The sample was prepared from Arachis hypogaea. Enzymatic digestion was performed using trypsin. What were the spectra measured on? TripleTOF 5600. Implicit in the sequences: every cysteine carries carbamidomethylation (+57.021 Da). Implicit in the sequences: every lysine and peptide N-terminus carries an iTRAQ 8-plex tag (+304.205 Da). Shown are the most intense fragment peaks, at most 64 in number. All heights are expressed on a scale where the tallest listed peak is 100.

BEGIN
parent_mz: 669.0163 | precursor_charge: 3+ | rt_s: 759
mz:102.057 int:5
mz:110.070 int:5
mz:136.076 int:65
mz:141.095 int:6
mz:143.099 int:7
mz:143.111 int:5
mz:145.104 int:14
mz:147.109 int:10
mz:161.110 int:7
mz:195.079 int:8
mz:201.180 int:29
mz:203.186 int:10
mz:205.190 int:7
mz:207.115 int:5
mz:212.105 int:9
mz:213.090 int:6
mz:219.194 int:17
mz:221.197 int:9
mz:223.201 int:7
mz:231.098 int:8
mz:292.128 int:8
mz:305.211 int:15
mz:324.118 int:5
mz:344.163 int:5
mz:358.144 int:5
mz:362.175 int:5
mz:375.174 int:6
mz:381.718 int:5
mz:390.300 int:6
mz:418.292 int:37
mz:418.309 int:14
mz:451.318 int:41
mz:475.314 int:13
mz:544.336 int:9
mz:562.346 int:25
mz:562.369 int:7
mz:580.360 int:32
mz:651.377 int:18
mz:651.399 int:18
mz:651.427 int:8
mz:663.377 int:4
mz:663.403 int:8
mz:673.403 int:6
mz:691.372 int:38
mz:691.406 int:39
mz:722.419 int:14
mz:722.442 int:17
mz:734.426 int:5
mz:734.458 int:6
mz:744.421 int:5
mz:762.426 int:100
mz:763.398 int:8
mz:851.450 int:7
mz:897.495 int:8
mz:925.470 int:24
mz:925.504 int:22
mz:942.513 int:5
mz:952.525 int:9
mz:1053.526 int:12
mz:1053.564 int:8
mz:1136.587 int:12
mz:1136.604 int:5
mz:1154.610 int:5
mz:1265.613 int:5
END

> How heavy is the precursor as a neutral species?
The neutral mass is 2004.027 Da, from (m/z − 1.00728) × 3.

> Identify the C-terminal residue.
It is lysine (K).

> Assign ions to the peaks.
y1 at 451.318 | y2 at 580.360 | y3 at 651.399 | y4 at 722.442 | y6 at 952.525 | b1 at 418.292 | b2 at 475.314 | b3 at 562.346 | b4 at 691.406 | b5 at 762.426 | b6 at 925.504 | b7 at 1053.564 | b8 at 1154.610 | b3-H2O at 544.336 | b5-H2O at 744.421 | b8-H2O at 1136.587 | b9-H2O at 1265.613 | a1 at 390.300 | a4 at 663.403 | a6 at 897.495 | int TE at 231.098 | int YQ at 292.128 | Y immonium at 136.076 | whole tag at 305.211

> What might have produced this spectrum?
1) IGSEAYQTEAAEK	0.99

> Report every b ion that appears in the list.
b1, b2, b3, b4, b5, b6, b7 and b8.